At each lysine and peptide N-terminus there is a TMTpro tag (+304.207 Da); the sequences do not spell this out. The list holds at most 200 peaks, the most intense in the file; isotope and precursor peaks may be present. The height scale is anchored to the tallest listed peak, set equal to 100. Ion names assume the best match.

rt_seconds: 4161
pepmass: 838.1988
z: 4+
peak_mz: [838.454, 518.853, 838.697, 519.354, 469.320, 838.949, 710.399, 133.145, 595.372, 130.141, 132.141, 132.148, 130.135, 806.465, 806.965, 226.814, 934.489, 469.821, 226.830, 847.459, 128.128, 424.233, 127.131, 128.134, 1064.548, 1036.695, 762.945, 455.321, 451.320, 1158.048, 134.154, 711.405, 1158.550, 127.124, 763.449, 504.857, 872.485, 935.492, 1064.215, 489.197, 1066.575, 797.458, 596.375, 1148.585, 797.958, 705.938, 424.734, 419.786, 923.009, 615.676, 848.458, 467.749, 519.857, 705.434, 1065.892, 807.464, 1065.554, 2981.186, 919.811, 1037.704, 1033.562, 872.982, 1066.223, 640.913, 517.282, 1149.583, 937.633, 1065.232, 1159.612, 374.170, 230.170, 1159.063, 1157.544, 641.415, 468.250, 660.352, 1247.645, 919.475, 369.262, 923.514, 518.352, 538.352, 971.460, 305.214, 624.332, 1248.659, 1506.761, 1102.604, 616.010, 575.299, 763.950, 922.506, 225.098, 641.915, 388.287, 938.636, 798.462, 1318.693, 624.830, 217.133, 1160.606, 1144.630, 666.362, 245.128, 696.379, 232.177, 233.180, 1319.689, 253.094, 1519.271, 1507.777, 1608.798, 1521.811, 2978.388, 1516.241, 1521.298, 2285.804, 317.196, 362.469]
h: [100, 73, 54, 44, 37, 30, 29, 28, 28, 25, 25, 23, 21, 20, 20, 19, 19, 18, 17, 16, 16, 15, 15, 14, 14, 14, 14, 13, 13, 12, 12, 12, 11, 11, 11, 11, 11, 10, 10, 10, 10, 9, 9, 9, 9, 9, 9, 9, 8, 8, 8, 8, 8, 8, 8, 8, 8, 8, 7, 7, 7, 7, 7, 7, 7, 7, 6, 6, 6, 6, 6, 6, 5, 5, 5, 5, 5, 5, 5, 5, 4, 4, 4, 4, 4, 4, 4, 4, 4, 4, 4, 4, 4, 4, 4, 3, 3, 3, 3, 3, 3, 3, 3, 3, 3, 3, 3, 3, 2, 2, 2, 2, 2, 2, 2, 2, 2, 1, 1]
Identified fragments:
y1: 451.320
y2: 538.352
y3: 595.372
y4: 710.399
y5: 847.459
y5(2+): 424.233
y6: 934.489
y6(2+): 467.749
y7: 1033.562
y7(2+): 517.282
y8: 1148.585
y9: 1247.645
y9(2+): 624.332
y10: 1318.693
y12: 1506.761
y19(2+): 1157.544
b1(2+): 369.262
b2(2+): 419.786
b3: 937.633
b3(2+): 469.320
b4: 1036.695
b4(2+): 518.853
b6(2+): 640.913
b7(2+): 705.434
b8(2+): 762.945
b9(2+): 806.465
b11(2+): 922.506
b9-H2O(2+): 797.458
PF-CO internal: 217.133
SH internal: 225.098
PF internal: 245.128
HD internal: 253.094
PFE internal: 374.170
PFED internal: 489.197
intact tag: 305.214
reporter: 127.124
reporter: 127.131
reporter: 128.128
reporter: 128.134
reporter: 130.135
reporter: 130.141
reporter: 132.141
reporter: 132.148
reporter: 133.145
reporter: 134.154
y5(2+) 13C: 424.734
y6(2+) 13C: 468.250
b3(2+) 13C: 469.821
b4(2+) 13C: 519.354
b4(2+) 13C2: 519.857
y3 13C: 596.375
y9(2+) 13C: 624.830
b6(2+) 13C: 641.415
b6(2+) 13C2: 641.915
b7(2+) 13C: 705.938
y4 13C: 711.405
b8(2+) 13C: 763.449
b8(2+) 13C2: 763.950
b9-H2O(2+) 13C: 797.958
b9-H2O(2+) 13C2: 798.462
b9(2+) 13C: 806.965
b9(2+) 13C2: 807.464
y5 13C: 848.458
b11(2+) 13C: 923.009
b11(2+) 13C2: 923.514
y6 13C: 935.492
b3 13C: 938.636
b4 13C: 1037.704
y8 13C: 1149.583
y19(2+) 13C: 1158.048
y19(2+) 13C2: 1158.550
y10 13C: 1319.689
y12 13C: 1507.777
Match: KTVVPFEDSMTSTAVDVSHDGSK (99%)
Modified residues: only the fixed ones; Chemical formula: C127[13C]21H240N30[15N]6O48S; Mass error: -1.0 ppm; Bonds covered: 19 of 22; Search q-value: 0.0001; Protein match: Dipeptidyl anminopeptidase (Bd2519, Q6MK90); Residues: 223-245; Taxon: Bdellovibrio bacteriovorus; Order not fixed by the main ion series: P5-F6, M10-T11, S12-T13

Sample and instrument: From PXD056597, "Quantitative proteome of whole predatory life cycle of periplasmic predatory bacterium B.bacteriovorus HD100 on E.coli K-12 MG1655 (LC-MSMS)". Taxon: Bdellovibrio bacteriovorus HD100. Sample details: strain: HD100 and K-12 MG1655; material: cell pellet; genotype: wild type; medium: Ca/HEPES buffer. Protease for the digest: trypsin. The spectra were recorded on Orbitrap Fusion Lumos.